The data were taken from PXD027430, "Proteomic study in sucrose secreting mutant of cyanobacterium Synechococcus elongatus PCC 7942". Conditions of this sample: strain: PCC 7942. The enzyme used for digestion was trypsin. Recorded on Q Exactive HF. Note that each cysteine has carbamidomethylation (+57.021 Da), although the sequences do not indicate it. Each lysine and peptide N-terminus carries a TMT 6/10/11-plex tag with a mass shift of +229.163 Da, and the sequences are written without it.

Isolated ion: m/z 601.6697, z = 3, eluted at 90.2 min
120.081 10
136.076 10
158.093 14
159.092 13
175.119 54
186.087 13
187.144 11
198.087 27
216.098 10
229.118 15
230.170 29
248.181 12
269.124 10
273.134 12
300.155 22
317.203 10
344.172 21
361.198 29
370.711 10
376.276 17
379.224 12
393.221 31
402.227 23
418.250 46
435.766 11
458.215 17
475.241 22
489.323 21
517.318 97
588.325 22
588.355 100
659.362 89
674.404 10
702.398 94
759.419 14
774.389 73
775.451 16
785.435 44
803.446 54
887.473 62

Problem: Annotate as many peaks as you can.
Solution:
175.119 → y1
361.198 → y2
475.241 → y3
588.325 → y4
659.362 → y5
774.389 → y6
887.473 → y7
317.203 → b1
418.250 → b2
517.318 → b3
588.355 → b4
702.398 → b5
803.446 → b6
158.093 → y1-NH3
344.172 → y2-NH3
458.215 → y3-NH3
785.435 → b6-H2O
489.323 → a3
674.404 → a5
775.451 → a6
186.087 → internal AN
198.087 → internal NT-H2O
216.098 → internal NT
229.118 → internal LD
300.155 → internal LDA
159.092 → imm W
230.170 → tag ion

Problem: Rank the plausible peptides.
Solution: STVANTLLDALNWR, confident, 99%

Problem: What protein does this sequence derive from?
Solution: Nitroreductase (Synpcc7942_1659, Q31MN0), residues 2 to 15.

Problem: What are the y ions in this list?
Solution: y1, y2, y3, y4, y5, y6 and y7.

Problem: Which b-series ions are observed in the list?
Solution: b1, b2, b3, b4, b5 and b6.

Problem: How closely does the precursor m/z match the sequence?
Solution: m/z (calc) = 601.6703; error = -0.9 ppm.